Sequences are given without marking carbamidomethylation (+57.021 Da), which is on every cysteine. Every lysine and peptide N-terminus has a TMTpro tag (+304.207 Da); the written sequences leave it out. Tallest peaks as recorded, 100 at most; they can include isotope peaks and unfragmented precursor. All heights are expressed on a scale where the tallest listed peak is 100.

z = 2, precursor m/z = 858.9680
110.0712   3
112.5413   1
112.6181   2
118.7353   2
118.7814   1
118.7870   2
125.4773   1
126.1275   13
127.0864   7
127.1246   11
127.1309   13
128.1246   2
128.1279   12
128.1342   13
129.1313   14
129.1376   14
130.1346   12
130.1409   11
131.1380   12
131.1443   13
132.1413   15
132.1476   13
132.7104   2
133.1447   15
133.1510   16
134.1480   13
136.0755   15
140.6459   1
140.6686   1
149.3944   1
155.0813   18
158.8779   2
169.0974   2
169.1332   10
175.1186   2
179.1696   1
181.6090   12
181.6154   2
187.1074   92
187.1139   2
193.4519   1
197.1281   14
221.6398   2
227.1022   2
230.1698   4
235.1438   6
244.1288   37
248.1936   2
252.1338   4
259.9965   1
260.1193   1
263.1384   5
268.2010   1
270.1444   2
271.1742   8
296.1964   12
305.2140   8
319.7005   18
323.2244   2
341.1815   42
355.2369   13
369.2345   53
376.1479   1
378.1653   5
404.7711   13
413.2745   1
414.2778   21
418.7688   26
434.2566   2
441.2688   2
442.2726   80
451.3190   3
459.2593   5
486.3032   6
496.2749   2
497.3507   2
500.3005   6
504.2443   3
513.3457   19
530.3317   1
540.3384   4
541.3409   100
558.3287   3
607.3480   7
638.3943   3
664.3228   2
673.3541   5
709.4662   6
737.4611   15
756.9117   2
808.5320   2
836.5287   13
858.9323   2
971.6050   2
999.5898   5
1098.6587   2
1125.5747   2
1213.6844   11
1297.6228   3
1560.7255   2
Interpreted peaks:
187.1074,y2 +PA
244.1288,y3 +G
341.1815,y4 +P
504.2443,y5 +Y
442.2726,b1 +H
541.3409,b2 +V
638.3943,b3 +P
737.4611,b4 +V
836.5287,b5 +V
999.5898,b6 +Y
500.3005,b6^2
1098.6587,b7 +V
1213.6844,b8 +D
607.3480,b8^2
169.0974,y2-18
756.9117,b11-18^2
414.2778,a1
513.3457,a2
709.4662,a4
808.5320,a5
127.0864,internal-PG-28
155.0813,internal-PG
169.1332,internal-VP-28
197.1281,internal-VP
235.1438,internal-VY-28
252.1338,internal-PGP
263.1384,internal-VY
296.1964,internal-VPV
376.1479,internal-DYP
378.1653,internal-YVD
459.2593,internal-PVVY
558.3287,internal-PVVYV
673.3541,internal-PVVYVD
110.0712,imm H
136.0755,imm Y
305.2140,tag ion
126.1275,tag reporter
127.1246,tag reporter
127.1309,tag reporter
128.1246,tag reporter
128.1279,tag reporter
128.1342,tag reporter
129.1313,tag reporter
129.1376,tag reporter
130.1346,tag reporter
130.1409,tag reporter
131.1380,tag reporter
131.1443,tag reporter
132.1413,tag reporter
132.1476,tag reporter
133.1447,tag reporter
133.1510,tag reporter
134.1480,tag reporter
Ranked matches: {"HVPVVYVDYPGPA": "99%"}
Molecular formula: C76[13C]7H122N16[15N]2O21 | Calculated mass: 1715.9207 Da | Precursor error: +0.4 ppm | Bond coverage: 11 of 12 | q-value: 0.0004 | Protein match: Cytoplasmic dynein 1 heavy chain 1 (DYNC1H1, Q14204) | Position in protein: 2730-2742 | Species: Homo sapiens | Measured neutral mass: 1715.921 Da | Peptide ends: one end was not made by the enzyme | Order not fixed by the main ion series: P12-A13

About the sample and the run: Source species: Homo sapiens. Conditions of this sample: material: Merkel cell carcinoma cells. Cleaved with trypsin. Recorded with HCD fragmentation (instrument: Orbitrap Eclipse).